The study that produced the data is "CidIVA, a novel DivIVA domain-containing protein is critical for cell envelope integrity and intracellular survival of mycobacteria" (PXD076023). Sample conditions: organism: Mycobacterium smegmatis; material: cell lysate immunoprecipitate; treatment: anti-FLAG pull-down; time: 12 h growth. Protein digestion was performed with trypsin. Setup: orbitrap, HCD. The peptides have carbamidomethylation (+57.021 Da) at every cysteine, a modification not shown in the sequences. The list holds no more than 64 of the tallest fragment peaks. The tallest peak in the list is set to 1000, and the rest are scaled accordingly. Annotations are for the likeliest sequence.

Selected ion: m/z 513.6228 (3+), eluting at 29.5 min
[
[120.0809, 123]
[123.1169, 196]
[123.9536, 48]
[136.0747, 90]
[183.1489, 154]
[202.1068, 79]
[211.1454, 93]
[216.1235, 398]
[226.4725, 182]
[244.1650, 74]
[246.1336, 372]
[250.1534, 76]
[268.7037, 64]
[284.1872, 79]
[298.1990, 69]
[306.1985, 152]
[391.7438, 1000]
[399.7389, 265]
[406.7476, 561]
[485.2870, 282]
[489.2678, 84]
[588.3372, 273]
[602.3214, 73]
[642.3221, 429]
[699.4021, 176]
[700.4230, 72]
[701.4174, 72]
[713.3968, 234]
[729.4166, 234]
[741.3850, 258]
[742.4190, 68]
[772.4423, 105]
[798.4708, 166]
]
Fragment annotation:
m/z 244.1650: y2
m/z 489.2678: y5
m/z 588.3372: y6
m/z 701.4174: y7
m/z 798.4708: y8
m/z 399.7389: y8 2+
m/z 642.3221: b6
m/z 741.3850: b7
m/z 713.3968: a7
What it could be:
1) RLEDAGVPIVGTSPK (confidence 0.90)
Modifications: none
Calculated mass: 1537.8464 Da
Precursor error: +0.1 ppm
Backbone bonds with an ion: 6 of 14
Observed mass: 1537.847 Da